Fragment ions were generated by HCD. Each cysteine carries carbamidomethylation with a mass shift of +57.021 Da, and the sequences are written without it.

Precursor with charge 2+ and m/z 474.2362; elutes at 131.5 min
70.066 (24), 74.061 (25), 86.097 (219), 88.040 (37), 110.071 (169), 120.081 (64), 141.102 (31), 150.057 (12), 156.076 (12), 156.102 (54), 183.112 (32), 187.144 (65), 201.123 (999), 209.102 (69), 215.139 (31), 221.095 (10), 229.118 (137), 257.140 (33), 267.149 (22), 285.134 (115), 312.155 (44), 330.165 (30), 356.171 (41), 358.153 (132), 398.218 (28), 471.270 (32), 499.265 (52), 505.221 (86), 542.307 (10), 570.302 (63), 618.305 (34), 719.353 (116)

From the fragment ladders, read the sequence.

Precursor (2+) at m/z 474.2362: neutral mass 946.458 Da.

y-ion ladder, read starting at the C-terminus, from H2O plus a proton (19.018):
y1 150.057: +131.039 = M
y2 221.095: +71.038 = A
y3 358.153: +137.058 = H
y4 505.221: +147.068 = F
y5 618.305: +113.084 = L/I
y6 719.353: +101.048 = T
Delta mass, final y ion to intact peptide (MH+): 228.11 = a gap (could be D + L/I, or E + V, or M + P, in either order)

The b-ion series, read from the N-terminus, with a start of 1.007 (one proton):
b2 229.118: +228.111 = a gap (could be D + L/I, or E + V, or M + P, in either order)
b3 330.165: +101.047 = T

Combined: <gap 228.111>TLFHAM. These steps give only the mass of each gap. Leu and Ile weigh the same, so both are written L.

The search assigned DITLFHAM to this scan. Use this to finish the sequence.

The gap of 228.111 is DI, calculated 228.111.
Total: 946.458 Da calculated, 946.458 Da from the precursor.

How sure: 0.99
Annotated peaks:
mz,ion
74.061,immonium T
86.097,immonium L/I
88.040,a1
110.071,immonium H
120.081,immonium F
150.057,y1
187.144,internal IT-CO
201.123,a2
209.102,internal HA
215.139,internal IT
221.095,y2
229.118,b2
257.140,internal FH-CO
285.134,internal FH
312.155,b3-H2O
330.165,b3
356.171,internal FHA
358.153,y3
398.218,internal LFH
499.265,internal TLFH
505.221,y4
618.305,y5
719.353,y6